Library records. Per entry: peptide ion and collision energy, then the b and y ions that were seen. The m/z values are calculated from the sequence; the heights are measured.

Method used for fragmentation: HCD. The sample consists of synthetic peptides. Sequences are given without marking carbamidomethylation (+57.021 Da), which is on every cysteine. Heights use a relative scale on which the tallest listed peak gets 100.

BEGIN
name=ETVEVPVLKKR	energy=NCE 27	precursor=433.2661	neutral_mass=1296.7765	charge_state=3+
175.1190, 7.00 "y1";
231.0975, 4.00 "b2";
303.2139, 3.00 "y2";
322.2343, 2.00 "y5++";
330.1660, 2.00 "b3";
370.7607, 100.00 "y6++";
420.2949, 39.99 "y7++";
431.3089, 5.00 "y3";
484.8162, 48.00 "y8++";
534.3504, 27.00 "y9++";
544.3929, 12.00 "y4";
584.8743, 2.00 "y10++";
643.4614, 5.00 "y5";
740.5141, 39.99 "y6";
839.5825, 3.00 "y7"
END

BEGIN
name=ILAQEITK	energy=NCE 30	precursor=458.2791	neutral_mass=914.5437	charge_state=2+
147.1128, 3.00 "y1";
227.1754, 20.00 "b2";
248.1605, 8.00 "y2";
361.2445, 7.00 "y3";
401.7371, 2.00 "y7++";
490.2871, 7.00 "y4";
555.3137, 2.00 "b5";
618.3457, 9.00 "y5";
689.3828, 100.00 "y6";
802.4669, 38.99 "y7"
END

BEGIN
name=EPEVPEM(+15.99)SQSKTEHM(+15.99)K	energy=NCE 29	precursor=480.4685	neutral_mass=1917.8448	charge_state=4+
147.1128, 3.00 "y1";
227.1026, 5.00 "b2";
294.1482, 3.00 "y2";
431.2071, 2.00 "y3";
438.7158, 2.00 "y7++";
455.2137, 2.00 "b4";
488.8868, 100.00 "y12+++";
521.9095, 3.00 "y13+++";
546.2611, 8.00 "y9++";
552.2664, 1.00 "b5";
619.7788, 10.00 "y10++";
661.2974, 5.00 "y5";
681.3090, 1.00 "b6";
684.3001, 7.00 "y11++";
732.8265, 10.00 "y12++"
END

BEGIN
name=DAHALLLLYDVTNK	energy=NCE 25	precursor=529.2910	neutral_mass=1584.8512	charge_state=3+
147.1128, 1.00 "y1";
261.1557, 5.00 "y2";
311.1714, 1.00 "b6++";
324.1302, 2.00 "b3";
362.2034, 13.00 "y3";
367.7134, 7.00 "b7++";
370.1847, 24.00 "y6++";
395.1674, 5.00 "b4";
424.2554, 8.00 "b8++";
426.7267, 12.00 "y7++";
461.2718, 18.99 "y4";
483.2687, 1.00 "y8++";
505.7871, 1.00 "b9++";
508.2514, 16.00 "b5";
563.3006, 1.00 "b10++";
576.2988, 56.98 "y5";
621.3355, 60.99 "b6";
734.4196, 100.00 "b7";
739.3621, 98.00 "y6";
847.5036, 31.01 "b8";
852.4462, 27.00 "y7";
965.5302, 2.00 "y8";
1125.5939, 2.00 "b10"
END

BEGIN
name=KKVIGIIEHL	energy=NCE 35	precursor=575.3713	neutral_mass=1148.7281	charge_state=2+
132.1019, 9.41 "y1";
257.1972, 30.59 "b2";
269.1608, 100.00 "y2";
356.2656, 29.41 "b3";
398.2034, 34.12 "y3";
469.3497, 12.94 "b4";
509.8240, 11.76 "b9++";
511.2875, 22.34 "y4";
639.4552, 9.41 "b6";
681.3930, 40.01 "y6";
752.5392, 7.06 "b7";
794.4771, 31.76 "y7";
881.5818, 16.47 "b8";
893.5455, 38.83 "y8";
1021.6404, 15.29 "y9"
END